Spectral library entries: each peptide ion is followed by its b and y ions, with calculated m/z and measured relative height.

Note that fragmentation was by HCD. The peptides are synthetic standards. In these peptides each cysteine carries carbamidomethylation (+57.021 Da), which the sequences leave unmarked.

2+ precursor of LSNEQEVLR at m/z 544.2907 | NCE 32
175.119 35 y1
201.123 38 b2
288.203 32 y2
315.166 7 b3
387.211 2 y6++
387.271 27 y3
487.749 4 y8++
516.314 57 y4
572.267 2 b5
644.373 82 y5
701.310 1 b6
773.415 54 y6
800.378 2 b7
887.458 96 y7
974.490 100 y8

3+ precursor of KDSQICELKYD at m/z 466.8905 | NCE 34
134.045 48 y1
230.114 6 b4++
244.129 39 b2
297.108 27 y2
331.161 12 b3
414.184 15 y6++
425.203 82 y3
459.220 100 b4
538.287 39 y4
572.304 52 b5
667.330 30 y5
732.334 6 b6
827.360 21 y6
861.377 3 b7
974.461 3 b8

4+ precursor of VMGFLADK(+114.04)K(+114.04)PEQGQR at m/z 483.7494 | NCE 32
175.119 8 y1
231.116 9 b2
288.138 5 b3
303.178 2 y2
357.680 13 y6++
360.199 19 y3
435.206 4 b4
439.232 1 b10+++
478.749 5 y7++
482.247 2 b11+++
488.258 22 y4
548.290 2 b5
599.818 11 y8++
617.300 10 y5
657.331 13 y9++
658.345 2 b10++
692.850 26 y10++
714.353 100 y6
749.392 11 y11++
822.926 3 y12++
851.437 6 y13++
956.491 14 y7
1384.693 1 y10

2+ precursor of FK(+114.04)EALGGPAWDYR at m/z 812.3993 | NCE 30
175.119 8 y1
338.182 55 y2
390.214 18 b2
453.209 13 y3
519.256 19 b3
590.293 14 b4
639.289 7 y4
703.377 18 b5
738.865 8 y12++
760.399 7 b6
807.378 20 y6
817.420 5 b7
864.400 29 y7
921.421 100 y8
985.510 4 b9
1034.505 49 y9
1105.542 50 y10
1171.589 3 b10
1234.585 72 y11
1286.616 3 b11

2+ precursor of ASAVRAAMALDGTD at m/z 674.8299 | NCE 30
134.045 11 y1
159.076 28 b2
235.092 45 y2
292.114 15 y3
379.703 47 b8++
407.141 12 y4
415.221 52 b9++
471.763 7 b10++
520.225 6 y5
529.277 16 b11++
557.787 5 b12++
591.262 8 y6
608.311 12 b13++
758.398 49 b8
829.435 75 b9
942.519 100 b10
1057.546 57 b11
1114.567 31 b12

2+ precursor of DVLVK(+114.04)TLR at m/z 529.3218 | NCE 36
175.119 20 y1
215.103 56 b2
288.203 8 y2
316.198 4 y4++
328.187 19 b3
365.732 11 y5++
389.251 25 y3
422.274 8 y6++
427.255 2 b4
631.389 100 y4
730.457 98 y5
843.541 96 y6

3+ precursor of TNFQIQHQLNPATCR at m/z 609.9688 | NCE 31
175.119 4 y1
216.098 44 b2
302.647 20 y5++
335.150 3 y2
363.166 12 b3
435.217 3 b7++
436.197 13 y3
491.225 5 b4
499.246 3 b8++
507.234 9 y4
548.769 16 y9++
604.287 100 y5
612.810 5 b10++
661.336 1 b11++
669.341 14 y11++
718.330 29 y6
733.370 7 y12++
806.904 28 y13++
831.414 17 y7
863.926 3 y14++
959.473 16 y8
997.485 3 b8
1096.532 11 y9
1110.569 2 b9
1224.590 6 y10
1337.674 1 y11

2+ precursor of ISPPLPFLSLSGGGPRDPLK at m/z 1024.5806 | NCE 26
357.250 12 y3
395.229 3 b4
508.313 4 b5
770.928 8 y15++
865.518 1 b8
896.495 1 y9
924.523 100 y18++
968.039 6 y19++
983.527 4 y10
1183.643 4 y12
1540.848 12 y15
1691.911 5 b17
1750.985 3 y17

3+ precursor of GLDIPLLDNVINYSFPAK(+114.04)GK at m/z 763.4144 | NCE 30
147.113 1 y1
171.113 20 b2
204.134 7 y2
286.140 100 b3
307.685 6 y5++
381.219 2 y6++
399.224 11 b4
446.272 7 y3
496.277 2 b5
517.309 3 y4
609.361 3 b6
614.362 51 y5
722.445 2 b7
761.430 13 y6
783.899 1 y13++
840.441 4 y14++
848.462 20 y7
896.983 2 y15++
945.510 68 y16++
951.515 2 b9
1002.052 2 y17++
1011.526 11 y8
1050.583 2 b10
1125.569 19 y9
1238.653 15 y10
1337.721 2 y11
1451.764 3 y12
1566.791 3 y13

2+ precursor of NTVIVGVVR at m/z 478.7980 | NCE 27
175.119 5 y1
216.098 46 b2
274.187 3 y2
315.166 29 b3
321.719 2 y6++
373.256 3 y3
428.250 10 b4
430.277 46 y4
529.346 68 y5
642.430 100 y6
741.498 53 y7
842.546 1 y8

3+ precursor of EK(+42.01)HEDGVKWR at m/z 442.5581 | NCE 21
175.119 2 y1
245.150 8 y3++
294.684 2 y4++
300.155 9 b2
323.195 74 y5++
361.198 12 y2
380.709 15 y6++
437.214 62 b3
445.230 18 y7++
483.238 3 b8++
489.293 18 y3
513.759 100 y8++
566.257 3 b4
598.812 8 y9++
645.383 2 y5
681.284 15 b5
738.305 2 b6
760.410 2 y6
837.374 2 b7
889.453 1 y7

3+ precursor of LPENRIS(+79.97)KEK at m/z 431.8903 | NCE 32
147.113 100 y1
211.144 17 b2
276.155 43 y2
305.669 4 b5++
362.211 57 b6++
571.249 4 y4
590.790 83 y9++
610.331 28 b5
840.434 11 y6

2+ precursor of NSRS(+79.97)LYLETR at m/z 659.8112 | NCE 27
175.119 16 y1
276.167 100 y2
358.183 15 b3
405.209 14 y3
518.293 22 y4
525.182 7 b4
559.274 10 y8++
602.790 32 y9++
681.357 23 y5
794.441 18 y6
801.329 19 b6
914.413 14 b7
1043.456 47 b8

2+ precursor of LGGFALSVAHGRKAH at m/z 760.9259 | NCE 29
156.077 64 y1
171.113 5 b2
227.114 19 y2
228.134 13 b3
355.209 10 y3
375.203 9 b4
388.717 2 y7++
438.252 2 y8++
446.240 38 b5
481.768 16 y9++
511.310 5 y4
538.310 19 y10++
559.324 10 b6
568.331 45 y5
573.828 21 y11++
646.356 6 b7
647.362 12 y12++
647.873 21 b13++
675.873 24 y13++
683.391 49 b14++
704.384 28 y14++
705.390 61 y6
745.424 3 b8
776.427 79 y7
816.461 3 b9
875.496 39 y8
953.520 12 b10
962.528 100 y9
1075.612 44 y10
1146.649 25 y11
1166.643 5 b12
1294.738 13 b13
1365.775 27 b14